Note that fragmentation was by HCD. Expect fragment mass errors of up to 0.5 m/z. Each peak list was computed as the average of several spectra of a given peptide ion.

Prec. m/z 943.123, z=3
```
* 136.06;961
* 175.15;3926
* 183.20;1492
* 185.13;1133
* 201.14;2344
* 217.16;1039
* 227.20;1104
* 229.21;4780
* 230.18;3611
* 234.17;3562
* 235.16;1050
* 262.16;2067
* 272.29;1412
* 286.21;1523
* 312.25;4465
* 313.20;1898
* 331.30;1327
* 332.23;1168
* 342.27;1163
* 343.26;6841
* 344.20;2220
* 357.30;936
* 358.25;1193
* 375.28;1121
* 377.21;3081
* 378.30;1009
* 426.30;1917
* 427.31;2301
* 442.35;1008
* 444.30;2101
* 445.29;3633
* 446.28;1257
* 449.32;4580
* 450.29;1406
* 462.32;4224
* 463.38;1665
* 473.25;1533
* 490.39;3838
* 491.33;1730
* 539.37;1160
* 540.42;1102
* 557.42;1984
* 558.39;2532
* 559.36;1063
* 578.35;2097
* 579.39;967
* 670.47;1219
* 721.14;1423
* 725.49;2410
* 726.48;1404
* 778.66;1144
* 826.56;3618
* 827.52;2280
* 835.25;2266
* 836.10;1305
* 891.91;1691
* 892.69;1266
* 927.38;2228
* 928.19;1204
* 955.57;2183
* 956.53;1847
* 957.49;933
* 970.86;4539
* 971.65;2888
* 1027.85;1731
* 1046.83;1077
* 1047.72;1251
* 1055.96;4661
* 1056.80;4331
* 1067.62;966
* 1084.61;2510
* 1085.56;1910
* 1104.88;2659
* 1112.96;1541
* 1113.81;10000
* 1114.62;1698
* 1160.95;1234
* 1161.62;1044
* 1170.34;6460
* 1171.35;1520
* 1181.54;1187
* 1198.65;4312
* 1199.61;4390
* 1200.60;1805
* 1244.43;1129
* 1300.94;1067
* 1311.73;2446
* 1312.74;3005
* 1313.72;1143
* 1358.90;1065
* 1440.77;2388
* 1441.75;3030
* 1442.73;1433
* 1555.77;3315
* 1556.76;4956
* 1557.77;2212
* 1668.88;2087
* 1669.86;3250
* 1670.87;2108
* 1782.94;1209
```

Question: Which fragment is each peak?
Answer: 175.15 [y1 +R]; 312.25 [y2 +H]; 449.32 [y3 +H]; 578.35 [y4 +E]; 725.49 [y5 +F]; 826.56 [y6 +T]; 955.57 [y7 +E]; 1084.61 [y8 +E]; 1198.65 [y9 +N]; 1311.73 [y10 +L]; 1440.77 [y11 +E]; 721.14 [y11 2+]; 1555.77 [y12 +D]; 778.66 [y12 2+]; 1668.88 [y13 +L]; 835.25 [y13 2+]; 970.86 [y16 2+ +SAL]; 1055.96 [y18 2+ +GL]; 1112.96 [y19 2+ +D]; 229.21 [b2 +ID]; 343.26 [b3 +N]; 490.39 [b4 +F]; 473.25 [b4-NH3]; 201.14 [a2]; 462.32 [a4]; 450.29 [y3 13C]; 491.33 [b4 13C]; 579.39 [y4 13C]; 726.48 [y5 13C]; 827.52 [y6 13C]; 1085.56 [y8 13C]

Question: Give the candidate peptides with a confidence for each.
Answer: {"IDNFIDGLSALLDELNEETFEHHR": "secure"}

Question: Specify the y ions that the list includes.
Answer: y1, y2, y3, y4, y5, y6, y7, y8, y9, y10, y11, y12, y13, y16, y18 and y19.

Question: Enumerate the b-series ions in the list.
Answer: b2, b3 and b4.

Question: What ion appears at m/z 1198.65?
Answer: m/z: 1198.65 | Ion: y9 | Description: the last 9 residues (NEETFEHHR), charge 1+